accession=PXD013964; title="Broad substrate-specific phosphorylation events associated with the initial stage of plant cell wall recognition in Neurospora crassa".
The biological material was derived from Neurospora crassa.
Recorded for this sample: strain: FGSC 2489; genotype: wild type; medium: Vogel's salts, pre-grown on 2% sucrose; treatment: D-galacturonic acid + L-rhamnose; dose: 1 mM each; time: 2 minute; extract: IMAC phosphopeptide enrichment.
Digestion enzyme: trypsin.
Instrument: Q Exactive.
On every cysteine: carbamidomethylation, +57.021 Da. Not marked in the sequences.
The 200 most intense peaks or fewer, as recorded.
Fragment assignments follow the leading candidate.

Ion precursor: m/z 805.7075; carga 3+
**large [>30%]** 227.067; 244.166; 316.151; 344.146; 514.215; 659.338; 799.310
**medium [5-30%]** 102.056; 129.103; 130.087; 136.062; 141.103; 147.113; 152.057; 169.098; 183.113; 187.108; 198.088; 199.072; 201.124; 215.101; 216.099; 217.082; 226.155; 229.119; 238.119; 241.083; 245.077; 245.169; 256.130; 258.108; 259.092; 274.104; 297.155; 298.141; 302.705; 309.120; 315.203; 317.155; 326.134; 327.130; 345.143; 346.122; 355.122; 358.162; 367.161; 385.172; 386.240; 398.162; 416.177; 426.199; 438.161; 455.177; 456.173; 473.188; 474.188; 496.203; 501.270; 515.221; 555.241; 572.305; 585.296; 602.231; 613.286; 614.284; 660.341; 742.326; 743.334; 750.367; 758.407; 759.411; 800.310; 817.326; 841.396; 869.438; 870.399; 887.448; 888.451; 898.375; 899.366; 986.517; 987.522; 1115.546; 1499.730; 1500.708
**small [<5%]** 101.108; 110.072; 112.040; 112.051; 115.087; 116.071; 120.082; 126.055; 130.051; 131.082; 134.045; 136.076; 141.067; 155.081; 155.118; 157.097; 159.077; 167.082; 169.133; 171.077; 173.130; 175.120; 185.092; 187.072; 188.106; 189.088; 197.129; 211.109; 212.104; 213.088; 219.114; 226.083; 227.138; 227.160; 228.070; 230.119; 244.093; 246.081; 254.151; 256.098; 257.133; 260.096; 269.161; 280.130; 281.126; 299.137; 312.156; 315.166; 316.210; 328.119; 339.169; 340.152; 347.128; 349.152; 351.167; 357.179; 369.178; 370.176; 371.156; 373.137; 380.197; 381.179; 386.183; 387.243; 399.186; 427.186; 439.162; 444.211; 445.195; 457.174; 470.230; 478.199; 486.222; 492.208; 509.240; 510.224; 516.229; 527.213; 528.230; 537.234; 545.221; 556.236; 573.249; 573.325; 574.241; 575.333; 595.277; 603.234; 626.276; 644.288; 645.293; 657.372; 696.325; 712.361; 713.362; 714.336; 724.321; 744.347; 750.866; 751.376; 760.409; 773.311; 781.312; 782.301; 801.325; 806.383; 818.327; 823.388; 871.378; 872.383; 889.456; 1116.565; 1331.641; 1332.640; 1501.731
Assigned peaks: 147.113 is y1, 244.166 is y2, 315.203 is y3, 386.240 is y4, 501.270 is y5, 572.305 is y6, 659.338 is y7, 758.407 is y8, 887.448 is y9, 986.517 is y10, 1331.641 is y13, 1499.730 is y15, 750.367 is y15^2, 130.051 is b1, 245.077 is b2, 344.146 is b3, 473.188 is b4, 602.231 is b5, 817.326 is b7, 129.103 is y1-H2O, 130.087 is y1-NH3, 226.155 is y2-H2O, 227.138 is y2-NH3, 869.438 is y9-H2O, 227.067 is b2-H2O, 326.134 is b3-H2O, 455.177 is b4-H2O, 799.310 is b7-H2O, 898.375 is b8-H2O, 899.366 is b8-NH3, 102.056 is a1, 217.082 is a2, 316.151 is a3, 445.195 is a4, 131.082 is AS-CO internal, 141.067 is AS-H2O internal, 141.103 is PA-CO internal, 159.077 is AS internal, 169.098 is PA internal, 169.133 is VP-CO internal, 173.130 is TV-CO internal, 183.113 is TV-H2O internal, 187.072 is AD internal, 187.108 is VS internal, 197.129 is VP internal, 198.088 is NT-H2O internal, 201.124 is TV internal, 211.109 is VE-H2O internal, 215.101 is DV internal, 216.099 is NT internal, 226.083 is EN-H2O internal, 229.119 is VE internal, 238.119 is PAS-H2O internal, 241.083 is EE-H2O internal, 244.093 is EN internal, 256.130 is PAS internal, 258.108 is ADA internal, 259.092 is EE internal, 274.104 is SAD internal, 297.155 is NTV-H2O internal, 315.166 is NTV internal, 327.130 is ENT-H2O internal, 340.152 is VEE-H2O internal, 345.143 is ENT internal, 358.162 is VEE internal, 373.137 is EEN internal, 385.172 is PASE internal, 444.211 is ENTV internal, 514.215 is PASEE internal, 613.286 is PASEEV internal, 101.108 is imm(K), 227.160 is y2-H2O isotope, 228.070 is b2-H2O isotope, 245.169 is y2 isotope, 246.081 is b2 isotope, 257.133 is PAS internal isotope, 260.096 is EE internal isotope, 317.155 is a3 isotope, 387.243 is y4 isotope, 474.188 is b4 isotope, 515.221 is PASEE internal isotope, 516.229 is PASEE internal 2nd isotope, 603.234 is b5 isotope, 614.284 is PASEEV internal isotope, 660.341 is y7 isotope, 750.866 is y15^2 isotope, 759.411 is y8 isotope, 760.409 is y8 2nd isotope, 800.310 is b7-H2O isotope, 818.327 is b7 isotope, 888.451 is y9 isotope, 889.456 is y9 2nd isotope, 987.522 is y10 isotope, 1332.640 is y13 isotope
Top hit: (+42.01)-SDVEENTVPASEEVEVSADAAPK
Certainty: 99%
Modified residues: acetylation on the N-terminus; Molecular formula: C100H159N25O44; Precursor error: +1.4 ppm; Share of listed intensity explained: 73%; Bond coverage: 18 of 22; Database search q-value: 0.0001; Organism: Neurospora crassa; Observed mass: 2414.101 Da; Residues whose order the peaks leave open: N6-T7, P9-A10, S11-E13